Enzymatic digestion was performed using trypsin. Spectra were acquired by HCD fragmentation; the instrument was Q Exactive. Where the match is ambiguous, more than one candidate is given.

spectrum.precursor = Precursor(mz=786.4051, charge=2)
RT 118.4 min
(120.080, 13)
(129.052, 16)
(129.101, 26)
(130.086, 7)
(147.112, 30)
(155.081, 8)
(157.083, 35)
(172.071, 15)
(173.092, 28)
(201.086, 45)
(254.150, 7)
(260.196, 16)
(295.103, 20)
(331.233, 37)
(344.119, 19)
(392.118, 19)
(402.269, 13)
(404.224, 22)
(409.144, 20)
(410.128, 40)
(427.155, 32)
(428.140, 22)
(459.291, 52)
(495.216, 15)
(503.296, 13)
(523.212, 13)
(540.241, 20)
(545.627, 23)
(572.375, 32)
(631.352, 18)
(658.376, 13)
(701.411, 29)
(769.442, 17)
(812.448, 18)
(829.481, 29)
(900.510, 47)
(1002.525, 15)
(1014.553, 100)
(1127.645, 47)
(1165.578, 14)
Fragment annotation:
129.10 y1-H2O
130.09 y1-NH3
147.11 y1
172.07 int(GN)
260.20 y2
331.23 y3
344.12 b4
402.27 y4
427.16 b5-H2O
428.14 b5-NH3
459.29 y5
540.24 b6-H2O
572.38 y6
701.41 y7
812.45 y8-NH3
829.48 y8
900.51 y9
1014.55 y10
1127.65 y11
Putative peptide: DGNGTINAQELGAALK (0.99)
Calculated monoisotopic mass: 1570.7951 Da
Explained intensity: 59%
Observed mass: 1570.796 Da
Specificity: one end was not made by the enzyme
Order not fixed by the main ion series: D1-G4